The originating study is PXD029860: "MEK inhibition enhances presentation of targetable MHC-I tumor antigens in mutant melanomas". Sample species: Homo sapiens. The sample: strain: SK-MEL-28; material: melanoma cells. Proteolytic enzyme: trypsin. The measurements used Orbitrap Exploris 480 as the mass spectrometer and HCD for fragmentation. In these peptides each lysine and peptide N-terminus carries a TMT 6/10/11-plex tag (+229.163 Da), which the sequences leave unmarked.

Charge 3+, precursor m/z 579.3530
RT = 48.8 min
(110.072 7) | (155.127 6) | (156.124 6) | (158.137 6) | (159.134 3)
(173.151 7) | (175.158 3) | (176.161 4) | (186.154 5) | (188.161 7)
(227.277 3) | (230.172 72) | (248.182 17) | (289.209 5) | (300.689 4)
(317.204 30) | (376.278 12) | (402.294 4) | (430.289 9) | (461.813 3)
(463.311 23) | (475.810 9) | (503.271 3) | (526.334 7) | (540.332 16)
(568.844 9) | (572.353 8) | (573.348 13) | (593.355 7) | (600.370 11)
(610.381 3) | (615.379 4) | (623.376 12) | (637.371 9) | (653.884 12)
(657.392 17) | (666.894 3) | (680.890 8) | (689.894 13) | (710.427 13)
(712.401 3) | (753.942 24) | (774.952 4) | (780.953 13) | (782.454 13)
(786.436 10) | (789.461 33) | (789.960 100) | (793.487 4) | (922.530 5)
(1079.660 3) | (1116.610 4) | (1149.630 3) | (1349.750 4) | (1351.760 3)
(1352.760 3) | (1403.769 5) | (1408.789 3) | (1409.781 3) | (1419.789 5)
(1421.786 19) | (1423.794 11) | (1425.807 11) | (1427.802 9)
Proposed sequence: SLYKEGHSK
Confidence in the match: high
Molecular formula: C70[13C]12H133N16[15N]3O21 | Precursor mass error: +7.7 ppm | Bond coverage: 8 of 8 | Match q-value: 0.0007 | Peptide ends: one end was not made by the enzyme
Marked peaks:
376.278	y1
463.311	y2
600.370	y3
300.689	y3++
657.392	y4
786.436	y5
572.353	y6++
653.884	y7++
710.427	y8++
317.204	b1
430.289	b2
593.355	b3
475.810	b4++
1079.660	b5
540.332	b5++
568.844	b6++
637.371	b7++
680.890	b8++
289.209	a1
402.294	a2
573.348	precursor-H2O+++
110.072	Imm-H
230.172	intact tag